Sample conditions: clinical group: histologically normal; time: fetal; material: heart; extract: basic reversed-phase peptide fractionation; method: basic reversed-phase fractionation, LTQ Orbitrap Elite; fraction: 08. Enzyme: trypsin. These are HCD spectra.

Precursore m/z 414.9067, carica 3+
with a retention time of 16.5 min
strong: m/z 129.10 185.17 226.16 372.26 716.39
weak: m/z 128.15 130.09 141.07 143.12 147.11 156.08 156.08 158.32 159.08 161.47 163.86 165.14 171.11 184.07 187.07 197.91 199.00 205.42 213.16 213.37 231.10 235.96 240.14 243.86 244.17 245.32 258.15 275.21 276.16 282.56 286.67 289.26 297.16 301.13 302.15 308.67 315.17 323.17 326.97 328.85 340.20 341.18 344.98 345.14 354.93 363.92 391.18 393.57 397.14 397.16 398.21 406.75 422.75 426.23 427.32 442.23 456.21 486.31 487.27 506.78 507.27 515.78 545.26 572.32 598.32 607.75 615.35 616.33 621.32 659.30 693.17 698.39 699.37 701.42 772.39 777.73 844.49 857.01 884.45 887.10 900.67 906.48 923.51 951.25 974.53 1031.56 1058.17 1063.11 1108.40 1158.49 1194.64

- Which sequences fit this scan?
  VLGEKTENPKK
Estimated probability: 0.99

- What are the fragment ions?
  - 147.11: y1
- 275.21: y2
- 372.26: y3
- 486.31: y4
- 615.35: y5
- 716.39: y6
- 844.49: y7
- 422.75: y7 2+
- 487.27: y8 2+
- 515.78: y9 2+
- 572.32: y10 2+
- 213.16: b2
- 129.10: y1-H2O
- 130.09: y1-NH3
- 598.32: y5-NH3
- 698.39: y6-H2O
- 699.37: y6-NH3
- 506.78: y9-H2O 2+
- 507.27: y9-NH3 2+
- 185.17: a2
- 297.16: internal-GEK-H2O
- 315.17: internal-GEK
- 340.20: internal-NPK
- 345.14: internal-TEN

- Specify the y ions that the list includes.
  y1, y2, y3, y4, y5, y6, y7, y8, y9 and y10.

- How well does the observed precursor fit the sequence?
  The calculated value is m/z 414.9066, and the resulting error is +0.3 ppm.